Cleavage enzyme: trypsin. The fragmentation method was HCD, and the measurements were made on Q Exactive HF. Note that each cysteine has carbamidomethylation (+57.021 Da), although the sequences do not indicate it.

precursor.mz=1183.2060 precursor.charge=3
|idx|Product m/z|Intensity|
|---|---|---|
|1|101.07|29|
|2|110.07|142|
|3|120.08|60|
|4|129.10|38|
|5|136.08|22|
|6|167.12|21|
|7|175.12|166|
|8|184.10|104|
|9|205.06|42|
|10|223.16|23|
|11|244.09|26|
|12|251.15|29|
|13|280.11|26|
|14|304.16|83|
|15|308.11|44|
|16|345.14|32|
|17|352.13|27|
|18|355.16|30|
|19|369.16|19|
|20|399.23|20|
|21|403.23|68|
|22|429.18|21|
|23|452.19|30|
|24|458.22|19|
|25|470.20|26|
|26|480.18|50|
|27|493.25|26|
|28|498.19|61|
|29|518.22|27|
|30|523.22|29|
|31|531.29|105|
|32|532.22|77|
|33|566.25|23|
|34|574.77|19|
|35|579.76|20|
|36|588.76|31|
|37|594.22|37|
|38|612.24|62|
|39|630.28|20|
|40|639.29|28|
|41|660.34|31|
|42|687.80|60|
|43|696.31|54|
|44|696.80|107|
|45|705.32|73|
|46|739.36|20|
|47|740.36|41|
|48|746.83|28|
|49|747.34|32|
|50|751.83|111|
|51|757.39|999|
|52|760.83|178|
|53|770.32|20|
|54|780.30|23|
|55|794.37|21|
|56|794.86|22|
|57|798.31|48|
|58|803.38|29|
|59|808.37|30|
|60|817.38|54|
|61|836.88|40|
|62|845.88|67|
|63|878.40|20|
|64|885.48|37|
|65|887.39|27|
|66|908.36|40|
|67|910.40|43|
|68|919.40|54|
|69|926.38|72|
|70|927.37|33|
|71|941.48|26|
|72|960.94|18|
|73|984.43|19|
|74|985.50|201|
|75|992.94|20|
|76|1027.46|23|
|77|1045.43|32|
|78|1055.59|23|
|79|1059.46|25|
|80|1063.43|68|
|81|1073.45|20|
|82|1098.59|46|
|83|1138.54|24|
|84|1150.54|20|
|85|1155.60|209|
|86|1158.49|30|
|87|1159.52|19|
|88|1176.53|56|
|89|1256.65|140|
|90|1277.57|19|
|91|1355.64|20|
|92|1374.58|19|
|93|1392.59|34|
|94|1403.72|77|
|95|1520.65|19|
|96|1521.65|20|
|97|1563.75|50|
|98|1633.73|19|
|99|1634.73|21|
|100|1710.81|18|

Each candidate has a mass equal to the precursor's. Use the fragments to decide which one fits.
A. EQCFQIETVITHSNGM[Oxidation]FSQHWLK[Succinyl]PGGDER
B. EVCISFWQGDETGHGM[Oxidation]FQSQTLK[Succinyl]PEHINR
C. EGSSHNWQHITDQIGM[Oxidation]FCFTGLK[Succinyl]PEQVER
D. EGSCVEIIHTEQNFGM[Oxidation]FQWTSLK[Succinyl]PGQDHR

C; EGSSHNWQHITDQIGM[Oxidation]FCFTGLK[Succinyl]PEQVER.

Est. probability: 99%
Marked peaks: 101.07: Q immonium, 110.07: H immonium, 120.08: F immonium, 175.12: y1, 205.06: internal GM[Oxidation], 223.16: internal HI-CO, 244.09: internal DQ, 251.15: internal HI, 280.11: internal FC-CO, 304.16: y2, 308.11: internal FC, 345.14: internal TDQ, 352.13: internal GM[Oxidation]F, 355.16: internal PEQ, 399.23: internal GLK[Succinyl], 403.23: y3, 458.22: internal ITDQ, 470.20: a5, 480.18: b5-H2O, 493.25: y7^2+, 498.19: b5, 523.22: b9-H2O^2+, 531.29: y4, 532.22: b9^2+, 566.25: internal HNWQ, 579.76: b10-H2O^2+, 588.76: b10^2+, 594.22: b6-H2O, 612.24: b6, 630.28: b11-H2O^2+, 639.29: b11^2+, 660.34: y5, 687.80: b12-H2O^2+, 696.80: b12^2+, 740.36: y6-NH3, 751.83: b13-H2O^2+, 757.39: y6, 760.83: b13^2+, 770.32: a7, 798.31: b7, 808.37: b14-H2O^2+, 817.38: b14^2+, 836.88: b15-H2O^2+, 845.88: b15^2+, 908.36: b8-H2O, 910.40: b16-H2O^2+, 919.40: b16^2+, 926.38: b8, 984.43: b17-NH3^2+, 985.50: y7, 992.94: b17^2+, 1045.43: b9-H2O, 1063.43: b9, 1098.59: y8, 1155.60: y9, 1176.53: b10, 1256.65: y10, 1277.57: b11, 1374.58: b12-H2O, 1392.59: b12, 1403.72: y11, 1520.65: b13, 1521.65: b13 isotope, 1563.75: y12, 1633.73: b14, 1634.73: b14 isotope, 1710.81: y13